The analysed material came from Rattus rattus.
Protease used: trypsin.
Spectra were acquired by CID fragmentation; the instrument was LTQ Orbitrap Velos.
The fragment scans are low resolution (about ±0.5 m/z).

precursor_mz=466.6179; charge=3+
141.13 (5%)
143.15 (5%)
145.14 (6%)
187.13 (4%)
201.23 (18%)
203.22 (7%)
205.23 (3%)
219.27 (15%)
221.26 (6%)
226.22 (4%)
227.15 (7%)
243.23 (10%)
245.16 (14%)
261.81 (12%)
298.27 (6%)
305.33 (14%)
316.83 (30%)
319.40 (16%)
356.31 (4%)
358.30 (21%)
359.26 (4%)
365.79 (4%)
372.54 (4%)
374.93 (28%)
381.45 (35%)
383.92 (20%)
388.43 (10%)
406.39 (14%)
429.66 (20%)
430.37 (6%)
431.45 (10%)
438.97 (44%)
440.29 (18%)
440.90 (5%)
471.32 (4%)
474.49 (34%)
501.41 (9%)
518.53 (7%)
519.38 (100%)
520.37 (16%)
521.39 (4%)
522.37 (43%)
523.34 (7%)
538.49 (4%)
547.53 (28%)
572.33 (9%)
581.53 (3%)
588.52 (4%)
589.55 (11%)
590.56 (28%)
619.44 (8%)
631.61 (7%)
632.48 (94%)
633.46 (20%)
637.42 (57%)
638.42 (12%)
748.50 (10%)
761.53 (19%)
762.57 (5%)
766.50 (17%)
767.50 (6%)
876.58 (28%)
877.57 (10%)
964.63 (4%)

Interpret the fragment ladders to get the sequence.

The uncharged mass of the precursor at m/z 466.6179 (3+) is 1396.832 Da.

Here is the y series, read from the C-terminus and starting from water plus a proton (19.018):
y2 522.37: +503.35 = a gap that fits A + K(+304.21) (order open)
y3 637.42: +115.05 = D
y4 766.50: +129.08 = E
MH+ minus the last y ion: 631.34 = an open gap

b ladder as read from the N-terminus, with a proton (1.007) as the base:
b1 406.39: +405.38 = T with the terminal +304.21
b2 519.38: +112.99 = L/I
b3 632.48: +113.10 = L/I
b4 761.53: +129.05 = E
b5 876.58: +115.05 = D
Remaining mass between the last b ion and MH+ - H2O: 503.25 = a gap that fits A + K(+304.21) (order open)

Reading, N- to C-terminus: [+304.2054]-TLLED<503.35> (unresolved stretches are given as masses). I and L are not distinguished.

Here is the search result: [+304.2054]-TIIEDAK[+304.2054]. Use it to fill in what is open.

503.35 = AK[+304.2054] (calculated 503.337)
Its calculated mass is 1396.839 Da, and the precursor gives 1396.832.

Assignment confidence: 99%
Labelled peaks: 226.22 -> y(1)++; 261.81 -> y(2)++; 319.40 -> y(3)++; 374.93 -> y(4)-H2O++; 381.45 -> b(4)++; 383.92 -> y(4)++; 406.39 -> b(1); 431.45 -> y(5)-H2O++; 438.97 -> b(5)++; 440.29 -> y(5)++; 474.49 -> b(6)++; 501.41 -> b(2)-H2O; 519.38 -> b(2); 520.37 -> b(2) iso1; 522.37 -> y(2); 523.34 -> y(2) iso1; 619.44 -> y(3)-H2O; 632.48 -> b(3); 633.46 -> b(3) iso1; 637.42 -> y(3); 638.42 -> y(3) iso1; 748.50 -> y(4)-H2O; 761.53 -> b(4); 762.57 -> b(4) iso1; 766.50 -> y(4); 767.50 -> y(4) iso1; 876.58 -> b(5); 877.57 -> b(5) iso1